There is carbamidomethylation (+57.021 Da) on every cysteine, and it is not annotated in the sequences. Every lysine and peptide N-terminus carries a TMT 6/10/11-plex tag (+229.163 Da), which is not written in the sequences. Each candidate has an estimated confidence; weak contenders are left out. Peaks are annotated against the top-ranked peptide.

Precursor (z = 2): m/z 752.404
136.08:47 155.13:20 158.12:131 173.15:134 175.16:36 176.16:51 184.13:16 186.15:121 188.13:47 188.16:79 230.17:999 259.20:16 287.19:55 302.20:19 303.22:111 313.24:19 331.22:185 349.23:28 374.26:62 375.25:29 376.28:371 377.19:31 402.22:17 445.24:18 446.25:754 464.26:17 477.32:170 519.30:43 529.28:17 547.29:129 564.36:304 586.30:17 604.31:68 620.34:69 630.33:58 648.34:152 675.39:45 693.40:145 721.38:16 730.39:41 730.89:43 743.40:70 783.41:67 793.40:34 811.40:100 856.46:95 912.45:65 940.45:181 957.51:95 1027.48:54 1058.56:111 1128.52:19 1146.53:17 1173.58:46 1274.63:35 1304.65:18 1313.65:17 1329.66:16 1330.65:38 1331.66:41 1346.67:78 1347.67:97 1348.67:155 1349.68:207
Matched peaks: 136.08 -> imm. Y, 230.17 -> whole tag, 303.22 -> a(1), 331.22 -> b(1), 376.28 -> y(1), 446.25 -> b(2), 477.32 -> y(2), 519.30 -> a(3), 529.28 -> b(3)-H2O, 547.29 -> b(3), 564.36 -> y(3), 620.34 -> a(4), 630.33 -> b(4)-H2O, 648.34 -> b(4), 675.39 -> y(4)-H2O, 693.40 -> y(4), 743.40 -> parent-H2O++, 783.41 -> a(5), 793.40 -> b(5)-H2O, 811.40 -> b(5), 856.46 -> y(5), 912.45 -> a(6), 940.45 -> b(6), 957.51 -> y(6), 1027.48 -> b(7), 1058.56 -> y(7), 1128.52 -> b(8), 1173.58 -> y(8)
Top candidate: TDTTYESTK
Probability correct: 99%
PTMs: only the fixed ones
Chemical formula: C59[13C]8H108N12[15N]2O24
Calculated monoisotopic mass: 1502.7870 Da
Explained intensity: 71%
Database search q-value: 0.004
Source protein: Myosin-binding protein C, fast-type (Mybpc2, Q5XKE0)
Protein positions: 689-697
Protein's organism: Mus musculus

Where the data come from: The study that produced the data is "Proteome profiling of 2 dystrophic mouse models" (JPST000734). The sample was sourced from Mus musculus. Recorded for this sample: strain: C57BL/6 background; material: tibialis anterior muscle; health: mixed: healthy and Duchenne muscular dystrophy models; time: 80 weeks of age; multiplexed genotypes: wild type, mdx, mdx52 (3 mice each); fraction: IEF fraction 35. Proteins were proteolysed with trypsin. Which instrument and fragmentation? Q Exactive and HCD.